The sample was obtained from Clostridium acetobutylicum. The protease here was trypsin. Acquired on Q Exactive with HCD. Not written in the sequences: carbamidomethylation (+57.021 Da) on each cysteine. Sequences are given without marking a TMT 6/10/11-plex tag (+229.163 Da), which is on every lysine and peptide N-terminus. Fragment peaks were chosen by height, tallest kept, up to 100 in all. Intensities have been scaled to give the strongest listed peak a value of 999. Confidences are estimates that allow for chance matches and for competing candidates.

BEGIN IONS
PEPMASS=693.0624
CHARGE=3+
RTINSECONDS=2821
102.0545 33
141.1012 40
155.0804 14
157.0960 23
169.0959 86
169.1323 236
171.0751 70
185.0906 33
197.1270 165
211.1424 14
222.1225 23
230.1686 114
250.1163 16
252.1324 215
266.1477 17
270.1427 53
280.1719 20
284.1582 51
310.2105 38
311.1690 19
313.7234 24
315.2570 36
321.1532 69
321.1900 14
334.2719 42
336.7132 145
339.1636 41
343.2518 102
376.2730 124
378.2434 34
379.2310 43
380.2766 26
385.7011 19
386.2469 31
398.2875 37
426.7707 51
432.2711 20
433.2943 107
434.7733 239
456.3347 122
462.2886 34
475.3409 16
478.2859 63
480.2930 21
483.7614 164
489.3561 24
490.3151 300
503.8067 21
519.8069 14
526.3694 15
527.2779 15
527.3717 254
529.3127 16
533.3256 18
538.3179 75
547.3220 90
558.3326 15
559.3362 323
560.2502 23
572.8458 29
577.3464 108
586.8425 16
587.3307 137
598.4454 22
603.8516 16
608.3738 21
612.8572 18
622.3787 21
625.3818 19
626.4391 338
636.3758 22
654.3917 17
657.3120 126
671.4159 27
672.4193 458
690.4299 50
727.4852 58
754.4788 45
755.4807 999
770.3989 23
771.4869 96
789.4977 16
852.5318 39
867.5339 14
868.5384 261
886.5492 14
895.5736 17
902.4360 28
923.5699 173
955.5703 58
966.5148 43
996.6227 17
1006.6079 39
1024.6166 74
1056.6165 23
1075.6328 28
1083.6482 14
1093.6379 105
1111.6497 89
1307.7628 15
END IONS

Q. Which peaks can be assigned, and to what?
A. {"y1": 376.27, "y2": 433.29, "y3": 490.32, "y4": 657.31, "y5": 770.40, "y5(2+)": 385.70, "y7": 966.51, "y7(2+)": 483.76, "y8(2+)": 527.28, "b1": 343.25, "b2": 456.33, "b3": 527.37, "b4": 626.44, "b5": 755.48, "b6": 852.53, "b7": 923.57, "b8": 1024.62, "b9": 1111.65, "b11": 1307.76, "y4-H3PO4": 559.34, "y4-H3PO4(2+)": 280.17, "y5-H3PO4": 672.42, "y5-H3PO4(2+)": 336.71, "y6-H3PO4": 771.49, "y6-H3PO4(2+)": 386.25, "y7-H3PO4": 868.54, "y7-H3PO4(2+)": 434.77, "y8-H3PO4": 955.57, "y8-H3PO4(2+)": 478.29, "y9-H3PO4": 1056.62, "y11-H3PO4(2+)": 612.86, "b8-H2O": 1006.61, "b9-H2O": 1093.64, "a1": 315.26, "a4": 598.45, "a5": 727.49, "a7": 895.57, "a8": 996.62, "a9": 1083.65, "int. PA-CO": 141.10, "int. SP-CO": 157.10, "int. PA": 169.10, "int. PV-CO": 169.13, "int. SP": 185.09, "int. PV": 197.13, "int. PAT-H2O": 252.13, "int. SPV-H2O": 266.15, "int. PAT": 270.14, "int. SPV": 284.16, "int. PVL": 310.21, "imm(E)": 102.05, "whole tag": 230.17}

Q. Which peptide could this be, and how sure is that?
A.
1. IIAVEPATSPVLS(ph)GGK: confident

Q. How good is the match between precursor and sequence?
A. m/z calculated: 693.0619. Resulting error: +0.8 ppm.